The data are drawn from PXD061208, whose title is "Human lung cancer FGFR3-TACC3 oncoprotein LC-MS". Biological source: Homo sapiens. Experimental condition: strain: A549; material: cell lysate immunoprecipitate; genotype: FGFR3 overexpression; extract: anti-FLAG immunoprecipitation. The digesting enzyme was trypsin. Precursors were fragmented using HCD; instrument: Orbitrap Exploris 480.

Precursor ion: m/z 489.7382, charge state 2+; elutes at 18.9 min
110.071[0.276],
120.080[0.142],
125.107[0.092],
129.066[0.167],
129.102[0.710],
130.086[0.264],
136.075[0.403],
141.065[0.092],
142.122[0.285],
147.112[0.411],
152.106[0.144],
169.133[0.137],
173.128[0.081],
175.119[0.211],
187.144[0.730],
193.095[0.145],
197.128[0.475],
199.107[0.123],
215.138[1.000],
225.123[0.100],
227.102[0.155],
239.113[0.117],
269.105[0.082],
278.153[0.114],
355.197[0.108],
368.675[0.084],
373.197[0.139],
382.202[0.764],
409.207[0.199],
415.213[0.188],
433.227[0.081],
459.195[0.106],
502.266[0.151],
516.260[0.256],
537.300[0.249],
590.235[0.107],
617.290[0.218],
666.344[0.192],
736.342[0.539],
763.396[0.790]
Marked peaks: y1+ +K at 147.112; y2+ +M at 278.153; y3+ +H at 415.213; y4+ +T at 516.260; y6+ +GY at 736.342; y6++ at 368.675; y1-H2O+ at 129.102; y1-NH3+ at 130.086; b2-H2O+ at 225.123; a2+ at 215.138; GYTH internal at 459.195; immonium H at 110.071; immonium Y at 136.075
Top hit: EIGYTHMK
Est. probability: 0.99
Modified residues: none; Formula: C43H67N11O13S; Theoretical neutral mass: 977.4641 Da; Intensity explained: 42%; Cleavages seen: 5 of 7; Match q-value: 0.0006; Measured neutral mass: 977.462 Da; Residues the ladder does not order: E1-I2, G3-Y4